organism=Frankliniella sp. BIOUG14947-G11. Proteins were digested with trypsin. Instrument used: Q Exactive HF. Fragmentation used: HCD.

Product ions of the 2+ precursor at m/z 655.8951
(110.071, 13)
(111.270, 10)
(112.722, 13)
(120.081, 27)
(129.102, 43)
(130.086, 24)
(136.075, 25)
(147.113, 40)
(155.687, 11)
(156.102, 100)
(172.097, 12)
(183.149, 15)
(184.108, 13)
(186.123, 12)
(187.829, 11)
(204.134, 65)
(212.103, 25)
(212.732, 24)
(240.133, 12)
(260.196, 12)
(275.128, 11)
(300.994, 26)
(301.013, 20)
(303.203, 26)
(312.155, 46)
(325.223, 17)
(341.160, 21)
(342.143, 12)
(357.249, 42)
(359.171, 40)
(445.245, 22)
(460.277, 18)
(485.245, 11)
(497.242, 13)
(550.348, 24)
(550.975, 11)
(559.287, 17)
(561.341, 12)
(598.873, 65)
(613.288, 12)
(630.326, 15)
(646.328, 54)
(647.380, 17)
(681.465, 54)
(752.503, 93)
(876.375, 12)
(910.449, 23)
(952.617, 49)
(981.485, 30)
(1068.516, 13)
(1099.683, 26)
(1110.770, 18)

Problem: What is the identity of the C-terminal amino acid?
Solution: The residue is lysine (K).

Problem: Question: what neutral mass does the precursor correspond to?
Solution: 1309.776 Da, found by subtracting 1.00728 from the m/z and multiplying the difference by 2.

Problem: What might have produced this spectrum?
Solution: NPFK[Lactyl]APVKPIK
Confidence in the match: 90%
Other possibilities: none found

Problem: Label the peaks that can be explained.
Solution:
y7: 752.503
y10^2: 598.873
y6: 681.465
y8: 952.617
y1-H2O: 129.102
y3: 357.249
b3: 359.171
y1: 147.113
imm. F: 120.081
y9: 1099.683
b2: 212.103
y9^2: 550.348
y1-NH3: 130.086
int(PFK[Lactyl]): 445.245
b3-H2O: 341.160
b4: 559.287
parent-NH3^2: 647.380
int(PVK): 325.223
b5: 630.326
a2: 184.108
y2: 260.196
b3-NH3: 342.143

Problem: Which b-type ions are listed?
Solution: b2, b3, b4 and b5.